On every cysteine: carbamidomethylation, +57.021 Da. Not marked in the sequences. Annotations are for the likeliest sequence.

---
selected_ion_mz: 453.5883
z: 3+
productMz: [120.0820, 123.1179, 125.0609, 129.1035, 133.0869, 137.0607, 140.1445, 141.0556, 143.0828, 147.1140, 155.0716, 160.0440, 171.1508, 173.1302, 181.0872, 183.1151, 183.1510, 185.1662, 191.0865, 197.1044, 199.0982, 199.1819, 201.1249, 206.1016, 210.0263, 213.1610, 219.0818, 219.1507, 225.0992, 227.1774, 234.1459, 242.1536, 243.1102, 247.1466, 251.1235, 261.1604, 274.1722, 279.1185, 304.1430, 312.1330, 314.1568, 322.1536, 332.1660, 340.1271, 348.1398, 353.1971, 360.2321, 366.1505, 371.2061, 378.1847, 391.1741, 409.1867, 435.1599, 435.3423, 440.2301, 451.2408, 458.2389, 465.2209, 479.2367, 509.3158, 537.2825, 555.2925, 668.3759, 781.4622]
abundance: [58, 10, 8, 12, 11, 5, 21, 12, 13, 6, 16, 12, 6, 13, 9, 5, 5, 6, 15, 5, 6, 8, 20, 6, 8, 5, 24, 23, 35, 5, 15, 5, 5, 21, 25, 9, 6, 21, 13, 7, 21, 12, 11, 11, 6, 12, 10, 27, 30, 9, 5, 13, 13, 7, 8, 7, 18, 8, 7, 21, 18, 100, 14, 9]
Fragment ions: 147.1140 (y1 +K), 234.1459 (y2 +S), 371.2061 (y3 +H), 458.2389 (y4 +S), 555.2925 (y5 +P), 668.3759 (y6 +L), 781.4622 (y7 +L), 201.1249 (b2 +LS), 332.1660 (b3 +M), 479.2367 (b4 +F), 129.1035 (y1-H2O), 353.1971 (y3-H2O), 440.2301 (y4-H2O), 537.2825 (y5-H2O), 183.1151 (b2-H2O), 314.1568 (b3-H2O), 173.1302 (a2), 451.2408 (a4), 185.1662 (VL-CO internal), 191.0865 (SM-CO internal), 197.1044 (SH-CO internal), 199.1819 (LL-CO internal), 213.1610 (VL internal), 219.0818 (SM internal), 219.1507 (FV-CO internal), 225.0992 (SH internal), 227.1774 (LL internal), 247.1466 (FV internal), 251.1235 (MF-CO internal), 279.1185 (MF internal), 304.1430 (PSH-H2O internal), 312.1330 (SHS internal), 322.1536 (PSH internal), 348.1398 (SMF-H2O internal), 360.2321 (FVL internal), 366.1505 (SMF internal), 378.1847 (MFV internal), 409.1867 (PSHS internal), 465.2209 (SMFV internal), 120.0820 (immonium F)
Leading candidate: LSMFVLLPSHSK
Confidence in the match: confident, 99%
Mods: none; Calculated mass: 1357.7428 Da; Mass error: +0.2 ppm; Intensity explained: 75%; Bond coverage: 10 of 11; Organism: Homo sapiens; Measured neutral mass: 1357.743 Da

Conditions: Source organism: Homo sapiens. The sample: strain: Jurkat clone E6-1; material: cells; medium: RPMI-1640 with 10% FBS. The protease used was trypsin. Spectrometer: Q Exactive. These are deconvoluted peaks, so an ion of higher charge, the precursor included, can appear at its 1+ m/z.